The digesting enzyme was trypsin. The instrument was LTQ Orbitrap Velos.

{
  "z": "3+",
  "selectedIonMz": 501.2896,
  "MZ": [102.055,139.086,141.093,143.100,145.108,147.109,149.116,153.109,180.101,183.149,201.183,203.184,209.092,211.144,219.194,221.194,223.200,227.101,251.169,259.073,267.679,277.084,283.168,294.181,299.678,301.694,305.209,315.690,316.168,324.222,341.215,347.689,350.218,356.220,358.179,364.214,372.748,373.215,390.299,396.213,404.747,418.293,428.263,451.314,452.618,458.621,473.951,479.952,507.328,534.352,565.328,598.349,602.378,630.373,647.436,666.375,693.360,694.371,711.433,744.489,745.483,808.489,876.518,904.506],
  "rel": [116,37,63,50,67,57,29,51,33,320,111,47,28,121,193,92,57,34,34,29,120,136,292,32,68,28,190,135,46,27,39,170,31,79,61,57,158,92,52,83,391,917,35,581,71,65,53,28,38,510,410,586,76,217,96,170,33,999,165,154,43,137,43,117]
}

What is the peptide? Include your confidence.
[+304.2054]-LM[+15.9949]EPLM[+15.9949]K[+304.2054] 0.99

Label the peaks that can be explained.
102.055 imm E, 183.149 int PL-CO, 209.092 int EP-H2O, 211.144 int PL, 227.101 int EP, 259.073 int M[+15.9949]E-H2O, 267.679 y2-CH4SO(2+), 277.084 int M[+15.9949]E, 299.678 y2(2+), 305.209 tag ion, 324.222 y3-CH4SO(2+), 356.220 y3(2+), 358.179 int PLM[+15.9949], 372.748 y4-CH4SO(2+), 390.299 a1, 404.747 y4(2+), 418.293 b1, 451.314 y1, 479.952 prec-CH4SO(3+), 534.352 y2-CH4SO, 565.328 b2, 598.349 y2, 630.373 b3-CH4SO, 647.436 y3-CH4SO, 666.375 a3, 694.371 b3, 711.433 y3, 744.489 y4-CH4SO, 808.489 y4, 904.506 b5

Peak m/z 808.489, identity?
m/z 808.489, ion y4, the last 4 residues (PLMK), charge 1+.